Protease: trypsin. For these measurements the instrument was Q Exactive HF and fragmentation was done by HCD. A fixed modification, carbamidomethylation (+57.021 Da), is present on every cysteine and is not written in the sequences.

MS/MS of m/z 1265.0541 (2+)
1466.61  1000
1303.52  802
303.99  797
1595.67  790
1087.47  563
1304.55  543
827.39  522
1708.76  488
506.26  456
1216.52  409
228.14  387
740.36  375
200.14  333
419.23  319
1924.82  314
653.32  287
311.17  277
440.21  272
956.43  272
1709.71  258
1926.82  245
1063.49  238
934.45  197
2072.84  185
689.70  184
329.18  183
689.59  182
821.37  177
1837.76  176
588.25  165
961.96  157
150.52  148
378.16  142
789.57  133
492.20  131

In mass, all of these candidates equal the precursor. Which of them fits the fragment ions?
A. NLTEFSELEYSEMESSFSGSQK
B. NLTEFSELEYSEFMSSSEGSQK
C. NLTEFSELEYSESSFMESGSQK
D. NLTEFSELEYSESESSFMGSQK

Answer: A

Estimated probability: 99%
Fragment assignments:
1466.61  y13+
1303.52  y12+
1595.67  y14+
1087.47  y10+
827.39  y8+
1708.76  y15+
506.26  y5+
1216.52  y11+
228.14  b2+
740.36  y7+
200.14  a2+
419.23  y4+
1924.82  y17+
653.32  y6+
311.17  b3-H2O+
440.21  b4-H2O+
956.43  y9+
1063.49  b9+
934.45  b8+
329.18  b3+
821.37  b7+
1837.76  y16+